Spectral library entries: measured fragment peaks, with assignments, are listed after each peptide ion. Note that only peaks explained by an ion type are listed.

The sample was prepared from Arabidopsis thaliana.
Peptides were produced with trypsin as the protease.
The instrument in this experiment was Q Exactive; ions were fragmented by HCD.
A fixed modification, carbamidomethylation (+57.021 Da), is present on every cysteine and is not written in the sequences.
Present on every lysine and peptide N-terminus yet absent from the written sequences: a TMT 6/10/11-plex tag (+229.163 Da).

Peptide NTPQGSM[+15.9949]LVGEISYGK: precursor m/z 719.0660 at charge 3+
x=136.078 y=0.25 <Y immonium>
x=157.099 y=0.08 <int(VG)>
x=187.074 y=0.09 <int(GE)>
x=230.174 y=1.00 <cleaved tag>
x=370.178 y=0.12 <int(PQGS)>
x=376.282 y=0.50 <y1>
x=433.304 y=0.82 <y2>
x=445.268 y=0.33 <b2>
x=596.371 y=0.52 <y3>
x=670.379 y=0.45 <b4>
x=683.406 y=0.98 <y4>
x=727.406 y=0.27 <b5>
x=814.438 y=0.31 <b6>
x=897.480 y=0.14 <y15-H2O++>
x=925.534 y=0.08 <y6>
x=961.478 y=0.58 <b7>
x=964.547 y=0.08 <y7-H2O>
x=982.558 y=0.45 <y7>
x=1010.563 y=0.10 <b8-CH4SO>
x=1074.559 y=0.20 <b8>
Est. probability: 99%

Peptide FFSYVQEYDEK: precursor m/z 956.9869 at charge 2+
x=120.080 y=0.13 <F immonium>
x=136.075 y=0.10 <Y immonium>
x=230.169 y=1.00 <cleaved tag>
x=349.243 y=0.25 <a1>
x=376.278 y=0.29 <y1>
x=377.238 y=0.37 <b1>
x=505.318 y=0.44 <y2>
x=524.303 y=0.17 <b2>
x=611.337 y=0.22 <b3>
x=746.400 y=0.18 <a4>
x=774.402 y=0.36 <b4>
x=873.483 y=0.18 <b5>
x=1040.511 y=0.20 <y6>
x=1130.566 y=0.15 <b7>
Est. probability: 99%

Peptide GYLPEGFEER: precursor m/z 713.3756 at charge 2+
x=112.088 y=0.08 <R-NH3 immonium>
x=120.083 y=0.28 <F immonium>
x=136.078 y=0.24 <Y immonium>
x=158.094 y=0.12 <y1-NH3>
x=175.122 y=0.52 <y1>
x=230.174 y=1.00 <cleaved tag>
x=287.138 y=0.06 <y2-NH3>
x=287.196 y=0.15 <b1>
x=304.166 y=0.29 <y2>
x=422.267 y=0.17 <a2>
x=450.262 y=0.38 <b2>
x=451.259 y=0.07 <b2 13C>
x=535.352 y=0.14 <a3>
x=563.348 y=0.44 <b3>
x=637.306 y=0.24 <y5>
x=789.447 y=0.14 <b5>
x=863.399 y=0.30 <y7>
x=976.488 y=0.10 <y8>
x=993.530 y=0.09 <b7>
x=1122.572 y=0.07 <b8>
x=1251.621 y=0.09 <b9>
Est. probability: 99%

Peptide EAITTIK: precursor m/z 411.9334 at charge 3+
x=175.107 y=0.03 <int(TT-CO)>
x=185.092 y=0.04 <int(TT-H2O)>
x=203.103 y=0.02 <int(TT)>
x=230.171 y=0.21 <cleaved tag>
x=245.184 y=0.02 <y2++>
x=359.212 y=0.25 <b1>
x=376.277 y=1.00 <y1>
x=402.256 y=0.15 <a2>
x=430.251 y=0.85 <b2>
x=489.361 y=0.34 <y2>
x=515.340 y=0.12 <a3>
x=543.335 y=0.38 <b3>
x=572.393 y=0.01 <y3-H2O>
x=590.409 y=0.18 <y3>
x=616.387 y=0.02 <a4>
x=626.373 y=0.24 <b4-H2O>
x=644.382 y=0.10 <b4>
x=691.459 y=0.04 <y4>
x=717.441 y=0.02 <a5>
x=727.421 y=0.09 <b5-H2O>
x=745.434 y=0.05 <b5>
Est. probability: 90%

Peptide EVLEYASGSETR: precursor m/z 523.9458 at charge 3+
x=136.078 y=1.00 <Y immonium>
x=158.095 y=0.06 <y1-NH3>
x=159.079 y=0.04 <int(AS)>
x=175.122 y=0.14 <y1>
x=230.173 y=0.22 <cleaved tag>
x=258.162 y=0.06 <y2-H2O>
x=259.144 y=0.04 <y2-NH3>
x=276.171 y=0.16 <y2>
x=331.223 y=0.04 <a1>
x=359.218 y=0.24 <b1>
x=430.293 y=0.06 <a2>
x=458.287 y=0.33 <b2>
x=492.249 y=0.07 <y4>
x=531.259 y=0.03 <y5-H2O>
x=543.381 y=0.03 <a3>
x=549.273 y=0.17 <y5>
x=571.374 y=0.32 <b3>
x=618.290 y=0.04 <y6-H2O>
x=636.303 y=0.34 <y6>
x=672.424 y=0.07 <a4>
x=689.338 y=0.04 <y7-H2O>
x=700.417 y=0.71 <b4>
x=707.341 y=0.14 <y7>
x=708.356 y=0.05 <y7 13C>
x=863.485 y=0.10 <b5>
x=870.417 y=0.04 <y8>
Est. probability: 99%